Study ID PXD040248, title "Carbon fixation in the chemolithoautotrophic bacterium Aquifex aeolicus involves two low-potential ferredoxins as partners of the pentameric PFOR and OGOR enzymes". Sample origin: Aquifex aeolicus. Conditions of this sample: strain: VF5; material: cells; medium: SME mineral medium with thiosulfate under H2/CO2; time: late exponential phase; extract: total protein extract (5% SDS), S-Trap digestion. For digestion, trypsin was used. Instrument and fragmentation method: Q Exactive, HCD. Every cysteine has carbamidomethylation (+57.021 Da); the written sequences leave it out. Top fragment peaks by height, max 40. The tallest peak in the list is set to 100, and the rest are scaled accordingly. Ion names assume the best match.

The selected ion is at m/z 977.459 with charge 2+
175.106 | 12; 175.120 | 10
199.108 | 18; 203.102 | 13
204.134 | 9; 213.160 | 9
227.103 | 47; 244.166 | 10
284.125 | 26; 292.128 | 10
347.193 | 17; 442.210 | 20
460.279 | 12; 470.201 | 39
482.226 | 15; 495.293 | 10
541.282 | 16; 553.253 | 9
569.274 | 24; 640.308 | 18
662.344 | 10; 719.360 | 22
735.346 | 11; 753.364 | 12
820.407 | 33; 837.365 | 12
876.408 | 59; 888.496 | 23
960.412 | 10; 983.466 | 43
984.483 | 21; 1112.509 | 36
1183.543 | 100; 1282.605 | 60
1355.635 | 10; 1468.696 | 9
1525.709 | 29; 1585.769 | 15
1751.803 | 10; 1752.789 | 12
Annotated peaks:
347.193 y3+
460.279 y4+
662.344 y6+
719.360 y7+
820.407 y8+
983.466 y9+
1112.509 y10+
1183.543 y11+
1282.605 y12+
1468.696 y13+
1525.709 y14+
1751.803 y16+
876.408 y16++
203.102 b2+
753.364 b7-H2O+
175.106 a2+
199.108 int(TP)
227.103 int(PE)
284.125 int(PEG)
470.201 int(PEGW)
569.274 int(PEGWV)
640.308 int(PEGWVA)
Peptide: TTPEGWVAEYTGSDIAEK
Match confidence: 99%
Alternatives: none close
Modified residues: none
Molecular formula: C86H128N20O32
Calculated monoisotopic mass: 1952.9004 Da
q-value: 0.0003
Protein match: Acireductone dioxygenase (mtnD, O67785)
Order not fixed by the main ion series: P3-E4, S13-D14, A16-K18